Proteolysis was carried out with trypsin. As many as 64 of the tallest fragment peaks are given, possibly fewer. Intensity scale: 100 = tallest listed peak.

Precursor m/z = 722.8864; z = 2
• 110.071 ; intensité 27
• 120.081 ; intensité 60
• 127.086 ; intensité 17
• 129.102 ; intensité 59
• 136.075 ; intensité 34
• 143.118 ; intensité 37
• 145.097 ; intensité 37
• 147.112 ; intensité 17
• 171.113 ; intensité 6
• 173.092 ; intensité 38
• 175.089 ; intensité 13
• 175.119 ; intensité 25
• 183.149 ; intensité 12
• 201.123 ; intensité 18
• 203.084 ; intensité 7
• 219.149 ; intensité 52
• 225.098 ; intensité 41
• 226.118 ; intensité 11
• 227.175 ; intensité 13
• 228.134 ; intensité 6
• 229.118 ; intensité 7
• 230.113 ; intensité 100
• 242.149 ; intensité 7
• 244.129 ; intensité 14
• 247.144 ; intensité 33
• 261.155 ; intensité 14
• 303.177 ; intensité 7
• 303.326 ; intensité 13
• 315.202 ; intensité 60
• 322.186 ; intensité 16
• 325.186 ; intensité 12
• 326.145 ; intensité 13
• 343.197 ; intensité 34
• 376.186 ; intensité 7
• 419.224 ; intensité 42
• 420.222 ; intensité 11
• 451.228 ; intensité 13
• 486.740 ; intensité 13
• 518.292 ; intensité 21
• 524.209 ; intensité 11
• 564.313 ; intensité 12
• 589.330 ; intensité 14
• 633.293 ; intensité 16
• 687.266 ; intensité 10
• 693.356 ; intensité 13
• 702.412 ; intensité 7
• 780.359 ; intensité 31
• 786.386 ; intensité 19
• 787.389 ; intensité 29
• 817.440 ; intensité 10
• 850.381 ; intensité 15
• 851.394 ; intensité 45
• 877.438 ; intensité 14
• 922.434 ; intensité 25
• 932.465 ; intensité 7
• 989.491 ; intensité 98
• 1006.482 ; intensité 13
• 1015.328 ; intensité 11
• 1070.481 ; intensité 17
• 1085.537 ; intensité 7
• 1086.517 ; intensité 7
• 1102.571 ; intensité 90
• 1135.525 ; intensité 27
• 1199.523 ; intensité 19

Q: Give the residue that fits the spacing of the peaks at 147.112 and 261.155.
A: Peak-to-peak difference 114.043; matches asparagine (N), residue mass 114.043.

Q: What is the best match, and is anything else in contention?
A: TAGILGDDLAVSANK
Conf.: very high, 99%
Runners-up: n/a

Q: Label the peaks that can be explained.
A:
- y1-H2O, 129.102
- a2, 145.097
- y1, 147.112
- b2, 173.092
- b3, 230.113
- internal AGI, 242.149
- y2-NH3, 244.129
- y2, 261.155
- a4, 315.202
- b4-H2O, 325.186
- b4, 343.197
- y4, 419.224
- y5, 518.292
- y6, 589.330
- y7, 702.412
- y8, 817.440
- y9, 932.465
- y10, 989.491
- y11-NH3, 1085.537
- y11, 1102.571

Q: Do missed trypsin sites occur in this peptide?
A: No, none.

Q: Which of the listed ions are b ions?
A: b2, b3 and b4.

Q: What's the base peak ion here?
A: Peak m/z 230.113 -> b3: the first 3 residues (TAG), charge 1+.